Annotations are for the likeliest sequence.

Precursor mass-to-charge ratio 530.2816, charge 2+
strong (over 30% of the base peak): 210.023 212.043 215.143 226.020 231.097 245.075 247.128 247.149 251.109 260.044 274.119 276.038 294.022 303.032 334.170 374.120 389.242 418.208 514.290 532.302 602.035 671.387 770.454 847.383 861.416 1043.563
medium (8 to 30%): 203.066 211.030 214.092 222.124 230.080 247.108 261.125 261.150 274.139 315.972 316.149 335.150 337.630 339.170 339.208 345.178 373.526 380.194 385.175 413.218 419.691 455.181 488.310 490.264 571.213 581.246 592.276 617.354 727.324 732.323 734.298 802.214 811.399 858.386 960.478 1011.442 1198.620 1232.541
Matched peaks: 389.24 y_3 +IEK | 488.31 y_4 +V | 617.35 y_5 +E | 861.42 y_7 +DE | 960.48 y_8 +V
Best candidate: VVDEEVIEK
Confidence: 90%
Close rivals: nothing close
Modified residues: none
Molecular formula: C46H78N10O18
Theoretical neutral mass: 1058.5496 Da
Precursor error: -0.9 ppm
Explained intensity: 11%
Bond coverage: 5 of 8
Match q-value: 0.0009
From protein: ATP-dependent RNA helicase DBP3 (DBP3, P20447)
Residues: 13-21
Species: Saccharomyces cerevisiae
Precursor neutral mass: 1058.549 Da

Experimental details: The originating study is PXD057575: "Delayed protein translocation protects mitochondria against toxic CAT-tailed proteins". The sample was taken from Saccharomyces cerevisiae. Sample conditions: material: cells; treatment: GFP-Trap pull-down of NS-mtGFP; medium: SLac-Ura with 0.5% galactose; time: 20 h growth; extract: on-bead tryptic digest. Enzyme used for proteolysis: trypsin. Data were collected on impact II. Note that fragments of known charge are reported as if singly charged.